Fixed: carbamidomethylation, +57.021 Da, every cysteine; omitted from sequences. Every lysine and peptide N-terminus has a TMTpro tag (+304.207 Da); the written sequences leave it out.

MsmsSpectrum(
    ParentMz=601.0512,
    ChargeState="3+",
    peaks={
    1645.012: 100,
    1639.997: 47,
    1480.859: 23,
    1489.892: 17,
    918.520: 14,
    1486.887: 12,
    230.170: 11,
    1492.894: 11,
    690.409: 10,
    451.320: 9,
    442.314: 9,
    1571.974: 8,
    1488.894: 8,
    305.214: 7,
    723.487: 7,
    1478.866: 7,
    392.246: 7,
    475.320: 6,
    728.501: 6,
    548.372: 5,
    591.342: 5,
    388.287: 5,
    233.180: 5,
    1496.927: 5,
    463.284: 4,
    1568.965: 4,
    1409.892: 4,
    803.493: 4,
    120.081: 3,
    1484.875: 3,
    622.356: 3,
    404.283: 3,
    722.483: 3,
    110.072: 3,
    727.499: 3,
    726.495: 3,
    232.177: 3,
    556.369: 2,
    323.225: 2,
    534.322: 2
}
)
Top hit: SAAGVLDKK
Certainty: 99%
Elemental formula: C62[13C]21H144N14[15N]6O22; Calculated monoisotopic mass: 1800.1291 Da; Intensity explained: 20%; From protein: Myosin heavy chain, cardiac muscle isoform isoform X3 (LOC103050634, A0A9F2QWV4); Protein positions: 1527-1535; Taxon: Python bivittatus; Measured neutral mass: 1800.132 Da; Termini: one end was not made by the enzyme
Fragment ions:
intact tag	305.214
b1	392.246
y2²⁺	442.314
y1	451.320
b2	463.284
b3	534.322
y4²⁺	556.369
b4	591.342
b5	690.409
b6	803.493
b7	918.520
y8	1409.892

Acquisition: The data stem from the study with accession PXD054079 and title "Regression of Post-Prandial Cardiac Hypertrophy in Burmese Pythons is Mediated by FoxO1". The biological material was derived from Python bivittatus. Enzyme: trypsin. The peptides were measured on Q Exactive HF-X. These are deconvoluted peaks, so an ion of higher charge, the precursor included, can appear at its 1+ m/z.